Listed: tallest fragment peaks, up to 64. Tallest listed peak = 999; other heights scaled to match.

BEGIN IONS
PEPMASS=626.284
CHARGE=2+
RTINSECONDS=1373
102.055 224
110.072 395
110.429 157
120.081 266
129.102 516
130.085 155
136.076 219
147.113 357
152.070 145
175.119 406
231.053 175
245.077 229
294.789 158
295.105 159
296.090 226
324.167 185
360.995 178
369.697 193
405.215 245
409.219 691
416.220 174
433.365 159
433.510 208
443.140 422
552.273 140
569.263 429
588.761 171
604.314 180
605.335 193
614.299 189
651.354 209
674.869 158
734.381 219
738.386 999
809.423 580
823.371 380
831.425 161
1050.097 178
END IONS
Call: [Gln->pyro-Glu]-QSDEASK[GG]SFR 99%
Intensity explained: 45% | Backbone bonds with an ion: 5 of 9 | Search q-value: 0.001 | Measured neutral mass: 1250.553 Da
Peaks accounted for:
- y1 +R, 175.12
- y3 +SF, 409.22
- y4 +K[GG], 651.35
- y5 +S, 738.39
- y5++, 369.70
- y6 +A, 809.42
- y6++, 405.22
- b4, 443.14
- b3-H2O, 296.09
- internal-DE, 245.08
- imm E, 102.06
- imm F, 120.08

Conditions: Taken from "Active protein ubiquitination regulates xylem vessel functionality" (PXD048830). Sample organism: Arabidopsis thaliana. Conditions of this sample: material: seedling; treatment: dexamethasone (DEX); dose: 10 uM; time: 6 h; medium: Murashige and Skoog medium; extract: ubiquitin remnant (K-ε-GG) peptide immunoprecipitation. The enzyme used for digestion was trypsin. Instrument = Q Exactive Plus; fragmentation = HCD.